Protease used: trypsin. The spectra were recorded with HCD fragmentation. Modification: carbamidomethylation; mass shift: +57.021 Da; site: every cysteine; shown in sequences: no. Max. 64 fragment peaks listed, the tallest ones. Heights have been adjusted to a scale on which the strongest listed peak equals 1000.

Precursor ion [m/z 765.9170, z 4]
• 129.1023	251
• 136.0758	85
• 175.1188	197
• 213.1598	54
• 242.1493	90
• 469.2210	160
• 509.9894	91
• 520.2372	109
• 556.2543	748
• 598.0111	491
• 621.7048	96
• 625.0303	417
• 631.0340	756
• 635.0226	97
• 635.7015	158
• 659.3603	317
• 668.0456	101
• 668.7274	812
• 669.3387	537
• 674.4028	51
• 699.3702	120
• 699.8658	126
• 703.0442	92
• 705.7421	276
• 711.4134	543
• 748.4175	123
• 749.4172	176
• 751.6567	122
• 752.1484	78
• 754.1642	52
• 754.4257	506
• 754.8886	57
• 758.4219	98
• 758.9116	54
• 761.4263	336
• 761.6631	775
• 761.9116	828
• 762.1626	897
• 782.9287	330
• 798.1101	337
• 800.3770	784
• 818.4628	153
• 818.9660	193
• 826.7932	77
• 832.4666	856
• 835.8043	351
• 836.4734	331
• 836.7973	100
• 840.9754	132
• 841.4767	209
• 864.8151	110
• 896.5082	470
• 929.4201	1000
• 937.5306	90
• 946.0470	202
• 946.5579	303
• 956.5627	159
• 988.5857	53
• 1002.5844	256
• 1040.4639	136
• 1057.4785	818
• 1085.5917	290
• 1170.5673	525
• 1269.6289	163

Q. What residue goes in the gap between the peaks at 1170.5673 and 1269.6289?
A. Taking the difference yields 99.0616, in agreement with valine (V), residue mass 99.0684.

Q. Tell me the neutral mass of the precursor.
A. A neutral mass of 3059.639 Da follows from (m/z − 1.00728) × 4.

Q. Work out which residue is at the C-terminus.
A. Residue: arginine (R).

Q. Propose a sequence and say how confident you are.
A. VSKRVSAVEEVRSHVKVLQEMLSMYR - 99%

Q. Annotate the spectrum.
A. y1 = 175.1188; y3 = 469.2210; y4 = 556.2543; y5 = 669.3387; y6 = 800.3770; y7 = 929.4201; y8 = 1057.4785; y9 = 1170.5673; y10 = 1269.6289; y11^2 = 699.3702; y16^3 = 659.3603; b9 = 956.5627; b10 = 1085.5917; b14^2 = 782.9287; b15^2 = 832.4666; b16^2 = 896.5082; b16^3 = 598.0111; b17^2 = 946.0470; b17^3 = 631.0340; b18^2 = 1002.5844; b18^3 = 668.7274; b19^3 = 711.4134; b20^3 = 754.4257; b21^3 = 798.1101; b22^3 = 835.8043; b23^3 = 864.8151; y8-NH3 = 1040.4639; y8-H2O^2 = 520.2372; b17-NH3^2 = 937.5306; p-NH3^4 = 761.6631; internal VL = 213.1598; internal LQ = 242.1493; immonium Y = 136.0758; y11^2+i = 699.8658; p-NH3^4+i = 761.9116; p-NH3^4+2i = 762.1626

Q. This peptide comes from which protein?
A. ADP-ribosylation factor-binding protein GGA2 (GGA2, Q9UJY4), residues 228 to 253.

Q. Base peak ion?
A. The peak at m/z 929.4201 is the ion y7, which here means the last 7 residues (EMLSMYR), charge 1+.